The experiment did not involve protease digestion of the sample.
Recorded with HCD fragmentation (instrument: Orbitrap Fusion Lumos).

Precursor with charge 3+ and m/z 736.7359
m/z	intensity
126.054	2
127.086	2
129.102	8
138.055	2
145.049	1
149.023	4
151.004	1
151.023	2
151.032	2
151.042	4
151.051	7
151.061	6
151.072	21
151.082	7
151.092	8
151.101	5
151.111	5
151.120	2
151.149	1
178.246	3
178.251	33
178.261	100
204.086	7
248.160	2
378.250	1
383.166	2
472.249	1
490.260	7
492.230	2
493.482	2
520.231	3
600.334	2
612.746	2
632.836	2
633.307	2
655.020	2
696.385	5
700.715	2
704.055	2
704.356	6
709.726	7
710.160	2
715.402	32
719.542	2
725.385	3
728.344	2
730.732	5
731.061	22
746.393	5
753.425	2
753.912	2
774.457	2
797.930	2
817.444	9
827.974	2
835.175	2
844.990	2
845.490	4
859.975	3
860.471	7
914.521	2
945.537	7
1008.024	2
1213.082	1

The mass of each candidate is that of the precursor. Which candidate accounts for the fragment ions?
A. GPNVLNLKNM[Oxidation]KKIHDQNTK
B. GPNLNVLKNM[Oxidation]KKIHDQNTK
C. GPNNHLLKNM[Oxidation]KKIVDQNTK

Chosen: C (GPNNHLLKNM[Oxidation]KKIVDQNTK). b and y ion matches: 3 for A, 3 for B and 12 for C.

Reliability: 0.99
Assignments:
| m/z | ion |
|---|---|
| 127.086 | a2 |
| 129.102 | y1-H2O |
| 248.160 | y2 |
| 383.166 | b4 |
| 472.249 | y4-H2O |
| 490.260 | y4 |
| 492.230 | a5 |
| 520.231 | b5 |
| 633.307 | b6 |
| 696.385 | b12²⁺ |
| 704.356 | y6 |
| 715.402 | precursor-CH4SO³⁺ |
| 730.732 | precursor-H2O³⁺ |
| 731.061 | precursor-NH3³⁺ |
| 746.393 | b7 |
| 817.444 | y7 |
| 844.990 | y14²⁺ |
| 859.975 | b15²⁺ |
| 945.537 | y8 |